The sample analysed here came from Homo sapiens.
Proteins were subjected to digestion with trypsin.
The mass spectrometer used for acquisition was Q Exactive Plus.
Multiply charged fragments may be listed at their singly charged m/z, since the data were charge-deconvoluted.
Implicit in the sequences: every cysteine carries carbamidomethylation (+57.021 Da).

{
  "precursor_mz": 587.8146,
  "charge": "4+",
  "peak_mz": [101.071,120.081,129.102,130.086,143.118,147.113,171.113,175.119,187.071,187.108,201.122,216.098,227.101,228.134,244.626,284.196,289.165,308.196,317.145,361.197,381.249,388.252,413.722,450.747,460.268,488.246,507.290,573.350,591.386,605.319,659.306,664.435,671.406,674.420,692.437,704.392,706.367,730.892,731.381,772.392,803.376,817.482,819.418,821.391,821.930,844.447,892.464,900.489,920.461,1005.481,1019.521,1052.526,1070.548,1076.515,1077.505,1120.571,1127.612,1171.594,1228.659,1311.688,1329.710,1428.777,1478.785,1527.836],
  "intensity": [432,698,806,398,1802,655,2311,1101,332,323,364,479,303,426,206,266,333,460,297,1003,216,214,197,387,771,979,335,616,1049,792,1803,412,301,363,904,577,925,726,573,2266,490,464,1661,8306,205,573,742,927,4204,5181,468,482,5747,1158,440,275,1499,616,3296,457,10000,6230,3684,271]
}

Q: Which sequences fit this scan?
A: FRGPFTDVVTTNLKLGNPTDR
Reliability: 0.99

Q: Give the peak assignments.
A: 1329.710: y12+ | 821.391: b7+ | 1428.777: y13+ | 920.461: b8+ | 1228.659: y11+ | 171.113: int. LG | 772.392: y7+ | 659.306: y6+ | 143.118: int. LG-CO | 1127.612: y10+ | 175.119: y1+ | 361.197: b3+ | 488.246: y4+ | 900.489: y8+ | 706.367: b6+ | 605.319: b5+ | 892.464: a8+ | 120.081: immonium F | 803.376: b7-H2O+ | 216.098: int. TN | 1019.521: b9+ | 1311.688: y12-H2O+ | 228.134: int. NL | 450.747: y8++ | 201.122: int. VT | 507.290: y9++ | 317.145: int. TTN | 1120.571: b10+ | 1527.836: y14+ | 244.626: y4++ | 821.930: y15++

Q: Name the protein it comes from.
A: Vesicle-associated membrane protein-associated protein B/C (VAPB, O95292), residues 18 to 38.

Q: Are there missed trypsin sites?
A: The chain stayed uncut after R2 and K14, which makes 2.